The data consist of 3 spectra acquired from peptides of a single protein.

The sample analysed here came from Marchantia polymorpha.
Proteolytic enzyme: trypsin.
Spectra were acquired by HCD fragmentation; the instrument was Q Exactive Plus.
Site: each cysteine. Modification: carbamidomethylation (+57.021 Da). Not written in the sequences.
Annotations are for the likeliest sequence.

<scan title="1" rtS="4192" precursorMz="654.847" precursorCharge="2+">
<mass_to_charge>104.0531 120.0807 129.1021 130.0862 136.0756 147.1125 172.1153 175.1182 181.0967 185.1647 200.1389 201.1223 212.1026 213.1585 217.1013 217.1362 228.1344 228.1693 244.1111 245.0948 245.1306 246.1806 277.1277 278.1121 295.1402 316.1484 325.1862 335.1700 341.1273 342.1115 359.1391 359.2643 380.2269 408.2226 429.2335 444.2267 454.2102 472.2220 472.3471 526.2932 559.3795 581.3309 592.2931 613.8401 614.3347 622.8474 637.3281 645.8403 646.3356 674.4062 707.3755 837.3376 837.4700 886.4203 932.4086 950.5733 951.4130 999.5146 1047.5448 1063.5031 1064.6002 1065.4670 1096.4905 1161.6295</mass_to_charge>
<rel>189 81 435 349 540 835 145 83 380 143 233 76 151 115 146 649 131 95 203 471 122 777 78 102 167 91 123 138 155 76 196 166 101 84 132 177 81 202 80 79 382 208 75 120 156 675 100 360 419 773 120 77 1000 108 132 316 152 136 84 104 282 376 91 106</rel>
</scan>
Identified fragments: 837.4700 y(7), 147.1125 y(1), 246.1806 y(2), 674.4062 y(6), 622.8474 precursor-CH4SO^2, 136.0756 immonium Y, 245.0948 b(2), 129.1021 y(1)-H2O, 646.3356 precursor-NH3^2, 559.3795 y(5), 181.0967 b(2)-CH4SO, 645.8403 precursor-H2O^2, 130.0862 y(1)-NH3, 1064.6002 y(9), 200.1389 internal-NI-CO, 581.3309 y(10)^2, 472.2220 b(4), 359.1391 b(3), 104.0531 immonium M, 444.2267 a(4), 295.1402 b(3)-CH4SO, 359.2643 y(3), 341.1273 b(3)-H2O, 212.1026 internal-PN, 217.1013 a(2), 185.1647 internal-IV-CO, 999.5146 b(9)-CH4SO, 429.2335 internal-N[Deamidated]SLI, 932.4086 b(8)-H2O, 228.1344 internal-NI, 325.1862 internal-PNI, 213.1585 internal-IV, 1063.5031 b(9), 228.1693 y(2)-H2O, 316.1484 internal-N[Deamidated]SL, 408.2226 b(4)-CH4SO, 454.2102 b(4)-H2O, 472.3471 y(4), 837.3376 b(7), 201.1223 internal-SL, 342.1115 b(3)-NH3
Best match: M[Oxidation]PNIYN[Deamidated]SLIVK (0.99)

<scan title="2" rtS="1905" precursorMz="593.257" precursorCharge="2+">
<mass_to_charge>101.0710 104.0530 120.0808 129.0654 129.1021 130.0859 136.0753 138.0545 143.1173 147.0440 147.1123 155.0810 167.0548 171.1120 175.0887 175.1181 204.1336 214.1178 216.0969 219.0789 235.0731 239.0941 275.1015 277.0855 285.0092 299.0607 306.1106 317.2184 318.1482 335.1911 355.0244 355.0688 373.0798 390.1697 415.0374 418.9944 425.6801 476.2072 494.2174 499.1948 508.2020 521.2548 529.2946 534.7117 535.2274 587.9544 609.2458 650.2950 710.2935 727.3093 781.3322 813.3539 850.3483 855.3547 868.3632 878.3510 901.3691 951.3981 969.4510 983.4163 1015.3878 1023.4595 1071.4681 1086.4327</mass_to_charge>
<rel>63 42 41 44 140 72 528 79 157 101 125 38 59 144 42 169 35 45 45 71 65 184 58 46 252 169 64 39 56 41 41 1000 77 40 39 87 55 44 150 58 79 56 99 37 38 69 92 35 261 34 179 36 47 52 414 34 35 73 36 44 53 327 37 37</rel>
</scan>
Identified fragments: 868.3632 y(8), 710.2935 y(6), 781.3322 y(7), 175.1181 y(1), 143.1173 a(2), 494.2174 y(4), 171.1120 b(2), 609.2458 y(5), 508.2020 y(9)^2, 951.3981 y(9)-CH4SO, 306.1106 internal-AM[Oxidation]S, 499.1948 y(9)-H2O^2, 318.1482 b(3), 425.6801 y(8)-H2O^2, 1015.3878 y(9), 850.3483 y(8)-H2O, 476.2072 y(4)-H2O, 104.0530 immonium M, 534.7117 y(10)-H2O^2, 1086.4327 y(10)
Best match: VAM[Oxidation]SATDGMMR (0.99)

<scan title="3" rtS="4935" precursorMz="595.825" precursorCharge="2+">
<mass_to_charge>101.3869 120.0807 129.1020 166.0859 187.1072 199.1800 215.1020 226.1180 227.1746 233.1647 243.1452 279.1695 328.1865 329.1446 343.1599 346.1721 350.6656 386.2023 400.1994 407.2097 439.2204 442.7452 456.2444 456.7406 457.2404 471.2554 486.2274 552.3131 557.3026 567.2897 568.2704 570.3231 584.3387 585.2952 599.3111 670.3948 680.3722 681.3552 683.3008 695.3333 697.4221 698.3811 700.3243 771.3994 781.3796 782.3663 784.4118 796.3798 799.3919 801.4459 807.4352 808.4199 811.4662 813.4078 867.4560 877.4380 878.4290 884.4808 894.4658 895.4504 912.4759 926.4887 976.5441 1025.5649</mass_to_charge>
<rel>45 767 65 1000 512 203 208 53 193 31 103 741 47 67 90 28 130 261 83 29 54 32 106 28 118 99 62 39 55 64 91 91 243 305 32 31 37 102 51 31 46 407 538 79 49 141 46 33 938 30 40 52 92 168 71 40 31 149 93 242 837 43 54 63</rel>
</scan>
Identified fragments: 166.0859 y(1), 799.3919 b(7), 912.4759 b(8), 120.0807 immonium F, 279.1695 y(2), 700.3243 b(6), 187.1072 a(2), 585.2952 b(5), 895.4504 b(8)-NH3, 215.1020 b(2), 199.1800 internal-LL-CO, 227.1746 internal-LL, 884.4808 a(8), 782.3663 b(7)-NH3, 350.6656 b(6)^2, 457.2404 b(4), 456.2444 internal-QDVL, 243.1452 internal-NK, 471.2554 internal-KQDV, 894.4658 b(8)-H2O, 568.2704 b(5)-NH3, 343.1599 internal-QDV, 400.1994 b(7)^2, 771.3994 a(7), 329.1446 b(3), 567.2897 b(5)-H2O, 1025.5649 b(9), 486.2274 internal-NKQD, 557.3026 a(5), 976.5441 y(8), 683.3008 b(6)-NH3, 781.3796 b(7)-H2O, 328.1865 internal-DVL, 456.7406 b(8)^2
Best match: DVNKQDVLLF (0.99)

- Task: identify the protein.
  ATP synthase subunit beta, chloroplastic (atpB, P06284).

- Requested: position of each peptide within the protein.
  MPNIYNSLIVK (38-48), VAMSATDGMMR (75-85), DVNKQDVLLF (260-269).

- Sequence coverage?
  7%, that is 32 of 492 residues.